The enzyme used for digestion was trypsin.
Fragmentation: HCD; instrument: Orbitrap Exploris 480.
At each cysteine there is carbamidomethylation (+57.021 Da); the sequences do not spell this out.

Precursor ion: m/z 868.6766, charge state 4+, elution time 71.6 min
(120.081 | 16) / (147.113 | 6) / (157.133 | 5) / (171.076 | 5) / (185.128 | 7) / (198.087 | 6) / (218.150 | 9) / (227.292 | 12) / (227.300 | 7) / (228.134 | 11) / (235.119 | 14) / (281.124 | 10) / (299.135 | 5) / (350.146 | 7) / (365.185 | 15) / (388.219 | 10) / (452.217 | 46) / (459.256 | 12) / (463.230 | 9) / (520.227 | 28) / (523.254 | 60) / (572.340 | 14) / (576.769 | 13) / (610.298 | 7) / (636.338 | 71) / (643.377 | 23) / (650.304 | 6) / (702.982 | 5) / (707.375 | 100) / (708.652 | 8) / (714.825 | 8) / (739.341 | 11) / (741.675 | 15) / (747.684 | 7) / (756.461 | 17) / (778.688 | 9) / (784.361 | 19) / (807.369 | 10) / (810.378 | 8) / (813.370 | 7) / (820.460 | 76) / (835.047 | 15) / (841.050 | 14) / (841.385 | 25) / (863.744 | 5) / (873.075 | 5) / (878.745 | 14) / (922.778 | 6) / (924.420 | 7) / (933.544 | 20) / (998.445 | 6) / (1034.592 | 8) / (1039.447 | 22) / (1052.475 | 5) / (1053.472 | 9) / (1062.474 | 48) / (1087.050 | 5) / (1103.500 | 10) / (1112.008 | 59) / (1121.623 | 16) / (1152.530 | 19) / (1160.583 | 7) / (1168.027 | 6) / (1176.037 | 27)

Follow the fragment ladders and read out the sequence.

From precursor m/z 868.6766 and charge 4+, the neutral mass comes to 3470.677 Da.

Start at 19.018 (water plus a proton) and follow the y series from the C-terminus:
y1 147.113: +128.095 = K
y2 218.150: +71.037 = A
y3 365.185: +147.035 = M(+15.99)
y4 452.217: +87.032 = S
y5 523.254: +71.037 = A
y6 636.338: +113.084 = L/I
y7 707.375: +71.037 = A
y8 820.460: +113.085 = L/I
y9 933.544: +113.084 = L/I
y10 1034.592: +101.048 = T
y11 1121.623: +87.031 = S
Beyond the last y ion, up to the whole peptide (MH+): 2350.06 = a gap (residues unknown)

Series: b; read from: N-terminus; start: a proton (1.007):
b2 235.119: +234.112 = possibly A + Y, or F + S, or H + P (order not shown)
b3 350.146: +115.027 = D
b4 463.230: +113.084 = L/I
b5 610.298: +147.068 = F
b6 739.341: +129.043 = E
b7 810.378: +71.037 = A
b8 924.420: +114.042 = N
b9 1039.447: +115.027 = D
b10 1152.530: +113.083 = L/I

Given the precursor mass, the b ion at 1152.530 and the y ion at 1121.623 break bonds that are 1198.54 apart: a gap (residues unknown)

Sequence with mass gaps: (234.112 Da)DLFEANDL(1198.54 Da)STLLALASM(ox)AK. I and L are not distinguished.

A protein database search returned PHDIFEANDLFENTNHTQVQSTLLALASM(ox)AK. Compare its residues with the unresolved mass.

The gap of 234.112 is PH, calculated 234.112.
The gap of 1198.54 is FENTNHTQVQ, calculated 1198.537.
Peptide mass: 3470.678 Da (calculated).

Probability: 99%
Interpreted peaks: 147.113 = y1 | 218.150 = y2 | 365.185 = y3 | 452.217 = y4 | 523.254 = y5 | 636.338 = y6 | 707.375 = y7 | 820.460 = y8 | 933.544 = y9 | 1034.592 = y10 | 1121.623 = y11 | 1087.050 = y20(2+) | 1160.583 = y21(2+) | 235.119 = b2 | 350.146 = b3 | 463.230 = b4 | 610.298 = b5 | 739.341 = b6 | 810.378 = b7 | 924.420 = b8 | 1039.447 = b9 | 520.227 = b9(2+) | 1152.530 = b10 | 576.769 = b10(2+) | 650.304 = b11(2+) | 714.825 = b12(2+) | 998.445 = b17(2+) | 1062.474 = b18(2+) | 708.652 = b18(3+) | 1112.008 = b19(2+) | 741.675 = b19(3+) | 1176.037 = b20(2+) | 784.361 = b20(3+) | 813.370 = b21(3+) | 388.219 = y4-64 | 459.256 = y5-64 | 572.340 = y6-64 | 643.377 = y7-64 | 756.461 = y8-64 | 1053.472 = b18-18(2+) | 1103.500 = b19-17(2+) | 157.133 = LA-28 internal | 185.128 = LA internal | 228.134 = QV internal | 120.081 = imm F